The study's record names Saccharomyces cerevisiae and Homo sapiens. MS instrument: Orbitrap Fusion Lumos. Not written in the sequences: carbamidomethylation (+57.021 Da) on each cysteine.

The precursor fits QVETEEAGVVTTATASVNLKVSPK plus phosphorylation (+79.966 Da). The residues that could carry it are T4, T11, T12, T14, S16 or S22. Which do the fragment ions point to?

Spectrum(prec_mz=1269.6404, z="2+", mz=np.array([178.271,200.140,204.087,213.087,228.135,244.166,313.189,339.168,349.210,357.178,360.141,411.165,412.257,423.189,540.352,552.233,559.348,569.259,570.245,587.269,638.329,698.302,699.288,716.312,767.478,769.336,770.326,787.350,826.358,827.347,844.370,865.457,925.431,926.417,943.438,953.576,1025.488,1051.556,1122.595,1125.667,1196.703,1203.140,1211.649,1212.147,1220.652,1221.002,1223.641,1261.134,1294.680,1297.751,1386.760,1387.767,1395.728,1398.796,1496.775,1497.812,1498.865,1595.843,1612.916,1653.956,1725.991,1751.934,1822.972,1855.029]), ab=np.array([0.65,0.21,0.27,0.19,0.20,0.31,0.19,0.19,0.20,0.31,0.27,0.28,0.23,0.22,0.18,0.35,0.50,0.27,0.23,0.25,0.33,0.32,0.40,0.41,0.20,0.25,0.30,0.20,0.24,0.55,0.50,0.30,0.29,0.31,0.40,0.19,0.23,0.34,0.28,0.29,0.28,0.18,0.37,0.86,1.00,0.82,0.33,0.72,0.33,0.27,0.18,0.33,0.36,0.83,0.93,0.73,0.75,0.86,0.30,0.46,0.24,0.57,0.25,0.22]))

The modification is assigned to S22: QVETEEAGVVTTATASVNLKVS(ph)PK. The observation of y(3) at 411.165, y(5) at 638.329 and y(7) at 865.457 is consistent with S22 and inconsistent with S16. y(5) at 638.329, y(7) at 865.457 and y(9) at 1051.556 can be explained by S22 but not by T14. On the basis of y(5) at 638.329, y(9) at 1051.556 and y(11) at 1223.641, the site that fits is S22, not T12.

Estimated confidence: 99%
Peak labels: 244.166 y(2), 411.165 y(3), 638.329 y(5), 865.457 y(7), 1051.556 y(9), 1122.595 y(10), 1223.641 y(11), 1294.680 y(12), 1395.728 y(13), 1496.775 y(14), 1595.843 y(15), 1751.934 y(17), 1822.972 y(18), 228.135 b(2), 357.178 b(3), 587.269 b(5), 716.312 b(6), 787.350 b(7), 844.370 b(8), 943.438 b(9), 313.189 y(3)-H3PO4, 412.257 y(4)-H3PO4, 540.352 y(5)-H3PO4, 767.478 y(7)-H3PO4, 953.576 y(9)-H3PO4, 1125.667 y(11)-H3PO4, 1196.703 y(12)-H3PO4, 1297.751 y(13)-H3PO4, 1398.796 y(14)-H3PO4, 1653.956 y(17)-H3PO4, 339.168 b(3)-H2O, 569.259 b(5)-H2O, 570.245 b(5)-NH3, 698.302 b(6)-H2O, 699.288 b(6)-NH3, 769.336 b(7)-H2O, 770.326 b(7)-NH3, 826.358 b(8)-H2O, 827.347 b(8)-NH3, 925.431 b(9)-H2O, 926.417 b(9)-NH3, 1025.488 b(10)-NH3, 200.140 a(2), 1220.652 parent-H3PO4²⁺, 1261.134 parent-NH3²⁺, 360.141 internal ETE